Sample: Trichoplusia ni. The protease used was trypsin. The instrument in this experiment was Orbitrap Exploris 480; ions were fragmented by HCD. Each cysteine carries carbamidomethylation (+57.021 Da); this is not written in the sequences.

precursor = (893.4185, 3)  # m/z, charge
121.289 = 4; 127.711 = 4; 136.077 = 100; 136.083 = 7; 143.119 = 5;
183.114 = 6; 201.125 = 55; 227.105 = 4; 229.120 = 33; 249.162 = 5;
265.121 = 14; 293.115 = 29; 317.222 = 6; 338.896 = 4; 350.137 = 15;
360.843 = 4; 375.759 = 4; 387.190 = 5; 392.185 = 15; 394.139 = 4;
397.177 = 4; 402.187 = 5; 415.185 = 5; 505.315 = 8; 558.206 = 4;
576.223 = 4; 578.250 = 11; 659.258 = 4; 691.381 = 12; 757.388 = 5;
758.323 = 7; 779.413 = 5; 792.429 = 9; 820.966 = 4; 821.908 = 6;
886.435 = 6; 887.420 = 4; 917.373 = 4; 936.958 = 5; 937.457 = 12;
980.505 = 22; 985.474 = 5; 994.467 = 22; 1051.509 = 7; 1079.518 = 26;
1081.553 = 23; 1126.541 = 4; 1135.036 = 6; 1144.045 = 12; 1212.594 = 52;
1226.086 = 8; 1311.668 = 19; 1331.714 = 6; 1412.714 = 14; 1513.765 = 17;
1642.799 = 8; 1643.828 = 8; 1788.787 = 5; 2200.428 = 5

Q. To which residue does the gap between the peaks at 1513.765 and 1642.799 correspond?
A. Peak-to-peak difference 129.034; matches glutamate (E), residue mass 129.043.

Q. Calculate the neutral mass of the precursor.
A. 2677.234 Da, obtained as 3 × (m/z − 1.00728).

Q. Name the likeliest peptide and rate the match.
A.
1. DLYEGIDTEETTVMTSTTGETTRK (prob. 99%)

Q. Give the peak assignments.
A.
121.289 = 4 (unassigned); 127.711 = 4 (unassigned); 136.077 = 100 (imm. Y); 136.083 = 7 (unassigned); 143.119 = 5 (unassigned);
183.114 = 6 (unassigned); 201.125 = 55 (a2); 227.105 = 4 (unassigned); 229.120 = 33 (b2); 249.162 = 5 (unassigned);
265.121 = 14 (int. YE-CO); 293.115 = 29 (int. YE); 317.222 = 6 (unassigned); 338.896 = 4 (unassigned); 350.137 = 15 (int. YEG);
360.843 = 4 (unassigned); 375.759 = 4 (unassigned); 387.190 = 5 (int. GIDT); 392.185 = 15 (b3); 394.139 = 4 (unassigned);
397.177 = 4 (unassigned); 402.187 = 5 (unassigned); 415.185 = 5 (int. EGID); 505.315 = 8 (y4); 558.206 = 4 (unassigned);
576.223 = 4 (unassigned); 578.250 = 11 (b5); 659.258 = 4 (unassigned); 691.381 = 12 (y6); 757.388 = 5 (y14++);
758.323 = 7 (unassigned); 779.413 = 5 (unassigned); 792.429 = 9 (y7); 820.966 = 4 (unassigned); 821.908 = 6 (y15++);
886.435 = 6 (y16++); 887.420 = 4 (p-H2O+++); 917.373 = 4 (unassigned); 936.958 = 5 (y17++); 937.457 = 12 (unassigned);
980.505 = 22 (y9); 985.474 = 5 (y18-H2O++); 994.467 = 22 (y18++); 1051.509 = 7 (unassigned); 1079.518 = 26 (y20++);
1081.553 = 23 (y10); 1126.541 = 4 (unassigned); 1135.036 = 6 (y21-H2O++); 1144.045 = 12 (y21++); 1212.594 = 52 (y11);
1226.086 = 8 (unassigned); 1311.668 = 19 (y12); 1331.714 = 6 (unassigned); 1412.714 = 14 (y13); 1513.765 = 17 (y14);
1642.799 = 8 (y15); 1643.828 = 8 (unassigned); 1788.787 = 5 (unassigned); 2200.428 = 5 (unassigned)

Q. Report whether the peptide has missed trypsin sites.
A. Missed sites: 1, after R23.

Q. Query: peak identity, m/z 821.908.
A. The m/z 821.908 peak is y15++, meaning the last 15 residues (ETTVMTSTTGETTRK), charge 2+.

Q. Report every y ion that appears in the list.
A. y4, y6, y7, y9, y10, y11, y12, y13, y14, y15, y16, y17, y18, y20 and y21.